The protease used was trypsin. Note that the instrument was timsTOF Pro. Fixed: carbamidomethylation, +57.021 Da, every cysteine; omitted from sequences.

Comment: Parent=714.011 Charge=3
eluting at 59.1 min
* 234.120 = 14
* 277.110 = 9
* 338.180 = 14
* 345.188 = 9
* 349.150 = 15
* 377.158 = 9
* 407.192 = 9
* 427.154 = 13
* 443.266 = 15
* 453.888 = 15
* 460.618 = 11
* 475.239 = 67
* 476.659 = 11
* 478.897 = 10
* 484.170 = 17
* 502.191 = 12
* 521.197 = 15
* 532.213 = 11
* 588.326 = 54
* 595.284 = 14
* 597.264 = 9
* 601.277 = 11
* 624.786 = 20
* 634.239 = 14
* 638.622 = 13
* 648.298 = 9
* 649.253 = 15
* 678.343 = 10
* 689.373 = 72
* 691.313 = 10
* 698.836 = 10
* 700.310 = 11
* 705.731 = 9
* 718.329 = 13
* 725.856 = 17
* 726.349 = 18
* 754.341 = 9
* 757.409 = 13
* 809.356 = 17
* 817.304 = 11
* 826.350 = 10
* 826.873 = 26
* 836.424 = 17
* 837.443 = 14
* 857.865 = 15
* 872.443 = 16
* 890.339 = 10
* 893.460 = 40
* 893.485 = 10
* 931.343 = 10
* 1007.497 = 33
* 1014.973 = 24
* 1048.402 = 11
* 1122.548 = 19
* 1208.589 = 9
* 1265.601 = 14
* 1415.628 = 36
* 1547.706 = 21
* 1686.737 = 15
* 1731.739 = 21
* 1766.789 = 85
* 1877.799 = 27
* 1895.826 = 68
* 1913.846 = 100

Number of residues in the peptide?
A total of 19 residues.

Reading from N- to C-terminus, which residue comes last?
Arginine (R)

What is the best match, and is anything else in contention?
1. ILFNSDGQGSNNGFTIHYR (near certain)

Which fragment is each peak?
1913.846 y17, 1766.789 y16, 689.373 y5, 1895.826 y17-H2O, 475.239 y3, 588.326 y4, 893.460 y7, 1007.497 y8, 826.873 y15²⁺, 1547.706 y14-H2O, 624.786 y11-NH3²⁺, 725.856 y13²⁺, 349.150 internal FNS, 338.180 y2, 1265.601 y11, 638.622 y17³⁺, 1208.589 y10, 345.188 y5²⁺